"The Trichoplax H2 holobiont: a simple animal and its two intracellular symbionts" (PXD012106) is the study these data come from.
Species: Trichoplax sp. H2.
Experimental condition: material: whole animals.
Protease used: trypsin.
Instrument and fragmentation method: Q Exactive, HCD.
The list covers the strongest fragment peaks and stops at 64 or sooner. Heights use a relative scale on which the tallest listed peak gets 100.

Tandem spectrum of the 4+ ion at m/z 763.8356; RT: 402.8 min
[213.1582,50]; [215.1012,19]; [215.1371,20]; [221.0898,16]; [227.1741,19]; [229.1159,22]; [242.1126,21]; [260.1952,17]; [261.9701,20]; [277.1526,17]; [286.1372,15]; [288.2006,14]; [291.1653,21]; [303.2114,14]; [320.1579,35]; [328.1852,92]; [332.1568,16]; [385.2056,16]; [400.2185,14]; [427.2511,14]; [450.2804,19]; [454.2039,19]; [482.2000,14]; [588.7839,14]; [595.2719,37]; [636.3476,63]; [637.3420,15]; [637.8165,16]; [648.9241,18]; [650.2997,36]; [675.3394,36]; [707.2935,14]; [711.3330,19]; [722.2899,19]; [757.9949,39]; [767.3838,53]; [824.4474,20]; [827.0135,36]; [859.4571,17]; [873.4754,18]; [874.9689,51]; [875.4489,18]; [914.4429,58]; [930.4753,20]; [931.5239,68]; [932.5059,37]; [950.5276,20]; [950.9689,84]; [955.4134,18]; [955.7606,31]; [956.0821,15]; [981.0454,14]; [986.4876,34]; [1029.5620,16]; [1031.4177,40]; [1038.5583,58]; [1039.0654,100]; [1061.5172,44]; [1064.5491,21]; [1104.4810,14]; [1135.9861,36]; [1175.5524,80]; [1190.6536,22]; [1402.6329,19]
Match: STAGDTHLGGEDFDNNM[+15.9949]VNFFMGEFKR (probable)
Mods: oxidation on M17; Elemental formula: C131H190N36O45S2; Monoisotopic mass: 3051.3127 Da; Precursor mass error: +0.2 ppm; Explained intensity: 21%; Bond coverage: 10 of 26; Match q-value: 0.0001; Order not shown by the fragments: S1-T2, A3-N16, G23-E24, K26-R27
Peak labels:
  303.2114 y2
  450.2804 y3
  636.3476 y5
  767.3838 y6
  914.4429 y7
  1061.5172 y8
  1175.5524 y9
  637.8165 y10^2
  711.3330 y11^2
  955.4134 y25^3
  242.1126 b3-H2O